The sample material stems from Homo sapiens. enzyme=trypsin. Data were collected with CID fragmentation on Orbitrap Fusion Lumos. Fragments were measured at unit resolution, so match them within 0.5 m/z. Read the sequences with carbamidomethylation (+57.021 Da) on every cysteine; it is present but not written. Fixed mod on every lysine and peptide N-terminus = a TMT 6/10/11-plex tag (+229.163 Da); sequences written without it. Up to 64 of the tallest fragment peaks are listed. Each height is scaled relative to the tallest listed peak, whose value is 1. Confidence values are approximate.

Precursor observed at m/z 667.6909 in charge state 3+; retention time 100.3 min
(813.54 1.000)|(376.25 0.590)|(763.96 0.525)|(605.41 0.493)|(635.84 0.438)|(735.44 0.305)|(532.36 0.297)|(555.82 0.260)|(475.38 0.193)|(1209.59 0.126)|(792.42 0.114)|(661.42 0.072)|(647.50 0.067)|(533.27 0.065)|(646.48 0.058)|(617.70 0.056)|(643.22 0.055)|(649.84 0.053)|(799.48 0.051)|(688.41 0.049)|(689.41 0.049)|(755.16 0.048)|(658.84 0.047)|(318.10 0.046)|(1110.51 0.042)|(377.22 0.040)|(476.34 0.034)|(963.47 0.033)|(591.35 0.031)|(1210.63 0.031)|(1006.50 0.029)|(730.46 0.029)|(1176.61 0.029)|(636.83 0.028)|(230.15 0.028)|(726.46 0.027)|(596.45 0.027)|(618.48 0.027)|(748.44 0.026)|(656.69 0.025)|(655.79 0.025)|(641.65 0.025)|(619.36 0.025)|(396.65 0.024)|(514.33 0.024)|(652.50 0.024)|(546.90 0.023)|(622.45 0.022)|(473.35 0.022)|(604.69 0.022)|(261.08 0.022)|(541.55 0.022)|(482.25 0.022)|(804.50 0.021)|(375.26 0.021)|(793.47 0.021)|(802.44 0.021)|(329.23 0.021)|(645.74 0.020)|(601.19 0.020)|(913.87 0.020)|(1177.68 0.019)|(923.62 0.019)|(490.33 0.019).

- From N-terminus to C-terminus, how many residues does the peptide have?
  14 residues in total.

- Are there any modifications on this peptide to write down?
  Yes, record oxidation on M2.

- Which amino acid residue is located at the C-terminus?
  Lysine, i.e. K.

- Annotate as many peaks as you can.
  {"376.25": "y1", "475.38": "y2", "532.36": "y3", "661.42": "y4", "792.42": "y5", "655.79": "y10++", "329.23": "b1", "748.44": "b5", "963.47": "b7", "482.25": "b7++", "1110.51": "b8", "555.82": "b8++", "1209.59": "b9", "605.41": "b9++", "735.44": "b11++", "813.54": "b13++", "514.33": "y3-H2O", "377.22": "y1 M+1", "533.27": "y3 M+1", "793.47": "y5 M+1", "1210.63": "b9 M+1"}

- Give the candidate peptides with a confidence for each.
  VM[Oxidation]NTGSQFVMEGVK
Assignment confidence: confident, 99%

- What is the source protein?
  Sec1 family domain-containing protein 1 (SCFD1, Q8WVM8), residues 523 to 536.

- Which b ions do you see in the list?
  b1, b5, b7, b8, b9, b11 and b13.

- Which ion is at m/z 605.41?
  m/z 605.41 is assigned as b9++, that is, the first 9 residues (VMNTGSQFV), charge 2+.